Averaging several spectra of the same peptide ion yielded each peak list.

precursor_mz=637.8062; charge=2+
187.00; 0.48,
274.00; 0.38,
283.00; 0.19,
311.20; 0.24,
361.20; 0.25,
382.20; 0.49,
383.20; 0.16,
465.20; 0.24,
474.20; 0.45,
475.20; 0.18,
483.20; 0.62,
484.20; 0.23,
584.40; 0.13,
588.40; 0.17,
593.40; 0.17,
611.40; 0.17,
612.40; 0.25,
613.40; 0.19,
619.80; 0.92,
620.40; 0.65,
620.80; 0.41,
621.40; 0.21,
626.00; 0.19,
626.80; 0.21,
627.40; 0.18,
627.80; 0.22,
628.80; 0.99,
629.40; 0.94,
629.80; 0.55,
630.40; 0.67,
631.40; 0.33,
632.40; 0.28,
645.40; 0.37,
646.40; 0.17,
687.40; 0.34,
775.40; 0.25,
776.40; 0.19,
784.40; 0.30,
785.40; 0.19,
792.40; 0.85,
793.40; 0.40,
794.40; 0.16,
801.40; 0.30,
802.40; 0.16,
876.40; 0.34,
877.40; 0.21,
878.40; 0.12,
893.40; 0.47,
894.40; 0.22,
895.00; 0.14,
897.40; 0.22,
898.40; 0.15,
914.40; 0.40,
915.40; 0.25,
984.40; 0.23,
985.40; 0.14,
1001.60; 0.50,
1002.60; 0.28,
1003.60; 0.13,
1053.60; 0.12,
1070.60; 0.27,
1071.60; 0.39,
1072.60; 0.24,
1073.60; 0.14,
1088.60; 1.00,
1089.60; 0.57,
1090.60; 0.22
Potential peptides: {"YFATFGNLSSPA": "99%"}
Chemical formula: C60H83N13O18
Calculated mass: 1273.5979 Da
Matched intensity: 59%
Cleavages seen: 9 of 11
Order not shown by the fragments: Y1-F2, P11-A12
Ion assignments:
  187.00 y2
  274.00 y3
  361.20 y4
  474.20 y5
  588.40 y6
  645.40 y7
  792.40 y8
  893.40 y9
  311.20 b2
  382.20 b3
  483.20 b4
  687.40 b6
  801.40 b7
  914.40 b8
  1001.60 b9
  1088.60 b10
  627.40 y7-H2O
  775.40 y8-NH3
  465.20 b4-H2O
  612.40 b5-H2O
  897.40 b8-NH3
  984.40 b9-NH3
  1070.60 b10-H2O
  283.00 a2
  628.80 parent-H2O²⁺
  383.20 b3 13C
  475.20 y5 13C
  484.20 b4 13C
  646.40 y7 13C
  793.40 y8 13C
  802.40 b7 13C
  894.40 y9 13C
  898.40 b8-NH3 13C
  915.40 b8 13C
  985.40 b9-NH3 13C
  1002.60 b9 13C
  1089.60 b10 13C

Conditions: The analysed material came from Danio rerio. How were the ions fragmented? By CID. MS2 resolution: low (0.5 m/z tolerance).